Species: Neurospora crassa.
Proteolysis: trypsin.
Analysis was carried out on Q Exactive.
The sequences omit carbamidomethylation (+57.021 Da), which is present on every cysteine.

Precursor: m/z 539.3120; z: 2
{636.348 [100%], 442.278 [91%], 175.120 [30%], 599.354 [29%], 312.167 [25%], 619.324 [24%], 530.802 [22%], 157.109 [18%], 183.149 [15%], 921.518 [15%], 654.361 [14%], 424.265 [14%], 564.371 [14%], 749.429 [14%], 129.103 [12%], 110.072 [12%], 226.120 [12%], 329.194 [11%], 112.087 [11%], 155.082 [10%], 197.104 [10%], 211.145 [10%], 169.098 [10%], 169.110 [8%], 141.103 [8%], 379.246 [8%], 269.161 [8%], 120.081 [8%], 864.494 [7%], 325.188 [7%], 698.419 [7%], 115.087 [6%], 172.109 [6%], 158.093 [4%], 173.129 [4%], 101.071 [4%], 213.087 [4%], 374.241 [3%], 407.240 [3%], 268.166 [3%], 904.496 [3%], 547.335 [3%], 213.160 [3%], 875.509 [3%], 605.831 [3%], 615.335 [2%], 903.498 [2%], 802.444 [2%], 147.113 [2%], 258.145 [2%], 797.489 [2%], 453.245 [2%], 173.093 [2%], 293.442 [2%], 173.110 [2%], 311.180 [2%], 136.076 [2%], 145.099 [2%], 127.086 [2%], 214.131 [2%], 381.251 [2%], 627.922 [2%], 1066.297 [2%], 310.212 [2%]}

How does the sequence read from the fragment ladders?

The 2+ precursor at m/z 539.3120 corresponds to a neutral mass of 1076.609 Da.

y series from the C-terminal end, starting value H2O + H+ (19.018):
y1 175.120: +156.102 = R
y3 329.194: +154.074 = a gap consistent with G + P
y4 442.278: +113.084 = L/I
y6 654.361: +212.083 = a gap consistent with D + P
y8 864.494: +210.133 = a gap consistent with L/I + P
y9 921.518: +57.024 = G
MH+ minus the last y ion: 156.10 = R

b ions: N-terminus first, starting mass one proton (1.007):
b2 214.131: +213.124 = a gap consistent with G + R, or N + V
b3 311.180: +97.049 = P
b4 424.265: +113.085 = L/I
b6 636.348: +212.083 = a gap consistent with D + P
b7 749.429: +113.081 = L/I
b9 903.498: +154.069 = a gap consistent with G + P
Whole peptide (MH+, less water) minus the last b ion: 156.11 = R

Reading, N- to C-terminus: RGPL<gap 212.083>L<gap 154.069>R (unresolved stretches are given as masses). I and L are not distinguished.

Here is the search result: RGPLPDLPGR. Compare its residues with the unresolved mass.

PD weighs 212.080, for the gap of 212.083.
PG weighs 154.074, for the gap of 154.069.
The peptide's calculated mass is 1076.609 Da.

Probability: 0.99
Marked peaks:
112.087,imm R-NH3
127.086,internal-GP-CO
155.082,internal-GP
157.109,y1-H2O
158.093,y1-NH3
175.120,y1
183.149,internal-PL-CO
197.104,b2-NH3
211.145,internal-PL
213.087,internal-PD
214.131,b2
268.166,internal-GPL
311.180,b3
312.167,y3-NH3
329.194,y3
407.240,b4-NH3
424.265,b4
442.278,y4
530.802,prec-NH3++
619.324,b6-NH3
636.348,b6
654.361,y6
749.429,b7
864.494,y8
875.509,a9
903.498,b9
904.496,y9-NH3
921.518,y9